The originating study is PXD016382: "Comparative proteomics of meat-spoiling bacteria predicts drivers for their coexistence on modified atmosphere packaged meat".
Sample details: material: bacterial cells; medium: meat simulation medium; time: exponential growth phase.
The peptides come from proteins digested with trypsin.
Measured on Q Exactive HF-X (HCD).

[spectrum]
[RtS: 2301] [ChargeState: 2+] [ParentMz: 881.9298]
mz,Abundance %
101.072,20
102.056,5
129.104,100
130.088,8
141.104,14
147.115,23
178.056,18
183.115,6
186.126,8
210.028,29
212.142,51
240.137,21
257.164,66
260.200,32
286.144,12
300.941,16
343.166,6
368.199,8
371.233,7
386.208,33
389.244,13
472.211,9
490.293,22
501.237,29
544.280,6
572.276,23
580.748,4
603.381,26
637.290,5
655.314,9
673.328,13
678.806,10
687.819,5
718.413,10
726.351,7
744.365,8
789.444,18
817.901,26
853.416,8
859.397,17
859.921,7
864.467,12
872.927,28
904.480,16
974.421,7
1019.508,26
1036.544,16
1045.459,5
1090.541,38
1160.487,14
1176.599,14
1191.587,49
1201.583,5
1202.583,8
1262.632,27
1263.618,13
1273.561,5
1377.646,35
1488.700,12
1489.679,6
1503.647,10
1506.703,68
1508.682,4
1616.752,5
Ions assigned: 147.115 [y1], 260.200 [y2], 389.244 [y3], 490.293 [y4], 603.381 [y5], 718.413 [y6], 789.444 [y7], 904.480 [y8], 1019.508 [y9], 1090.541 [y10], 1191.587 [y11], 1262.632 [y12], 1377.646 [y13], 1506.703 [y14], 817.901 [y15²⁺], 257.164 [b2], 386.208 [b3], 501.237 [b4], 572.276 [b5], 673.328 [b6], 744.365 [b7], 859.397 [b8], 974.421 [b9], 1045.459 [b10], 1160.487 [b11], 580.748 [b11²⁺], 1273.561 [b12], 637.290 [b12²⁺], 687.819 [b13²⁺], 1503.647 [b14], 1616.752 [b15], 129.104 [y1-H2O], 130.088 [y1-NH3], 371.233 [y3-H2O], 1488.700 [y14-H2O], 1489.679 [y14-NH3], 240.137 [b2-NH3], 368.199 [b3-H2O], 655.314 [b6-H2O], 726.351 [b7-H2O], 678.806 [b13-H2O²⁺], 101.072 [a1], 544.280 [a5], 872.927 [prec-H2O²⁺], 102.056 [imm E]
Suggested sequence: [Carbamidomethyl]-AKEDATADDADLTELK (0.60); alternatively AK[Carbamidomethyl]EDATADDADLTELK (0.15); alternatively something unlisted (0.25)
Same sequence; the site is what is uncertain.